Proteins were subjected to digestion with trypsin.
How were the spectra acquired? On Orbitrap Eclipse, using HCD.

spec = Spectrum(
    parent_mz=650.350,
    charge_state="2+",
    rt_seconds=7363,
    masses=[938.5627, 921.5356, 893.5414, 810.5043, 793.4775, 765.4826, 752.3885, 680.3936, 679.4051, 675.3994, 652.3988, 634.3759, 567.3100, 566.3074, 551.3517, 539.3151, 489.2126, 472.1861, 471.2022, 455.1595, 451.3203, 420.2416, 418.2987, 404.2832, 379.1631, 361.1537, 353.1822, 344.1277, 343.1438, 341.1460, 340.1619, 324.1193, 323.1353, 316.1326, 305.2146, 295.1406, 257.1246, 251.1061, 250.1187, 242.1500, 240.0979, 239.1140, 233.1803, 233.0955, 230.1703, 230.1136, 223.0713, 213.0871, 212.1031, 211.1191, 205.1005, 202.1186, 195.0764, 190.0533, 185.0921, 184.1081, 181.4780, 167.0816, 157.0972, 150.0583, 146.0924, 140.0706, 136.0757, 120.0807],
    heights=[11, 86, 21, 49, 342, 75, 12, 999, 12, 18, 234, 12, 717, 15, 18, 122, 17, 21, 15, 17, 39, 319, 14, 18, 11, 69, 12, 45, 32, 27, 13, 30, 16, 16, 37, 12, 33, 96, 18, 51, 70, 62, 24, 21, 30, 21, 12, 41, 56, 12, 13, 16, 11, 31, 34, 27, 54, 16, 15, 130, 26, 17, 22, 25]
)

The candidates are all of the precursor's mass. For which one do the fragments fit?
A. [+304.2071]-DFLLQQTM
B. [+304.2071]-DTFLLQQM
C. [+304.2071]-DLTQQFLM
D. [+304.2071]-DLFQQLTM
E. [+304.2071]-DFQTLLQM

It is A, [+304.2071]-DFLLQQTM. b and y ion matches: 8 for A, 2 for B, 3 for C, 4 for D and 3 for E.

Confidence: secure, 99%
Annotated peaks:
m/z 120.08: imm. F
m/z 150.06: y1
m/z 202.12: QT-CO internal
m/z 212.10: QT-H2O internal
m/z 230.11: QT internal
m/z 233.10: y2-H2O
m/z 242.15: LQ internal
m/z 251.11: y2
m/z 257.12: QQ internal
m/z 305.21: tag ion
m/z 361.15: y3-H2O
m/z 379.16: y3
m/z 420.24: b1
m/z 489.21: y4-H2O
m/z 539.32: a2
m/z 567.31: b2
m/z 652.40: a3
m/z 680.39: b3
m/z 765.48: a4
m/z 793.48: b4
m/z 893.54: a5
m/z 921.54: b5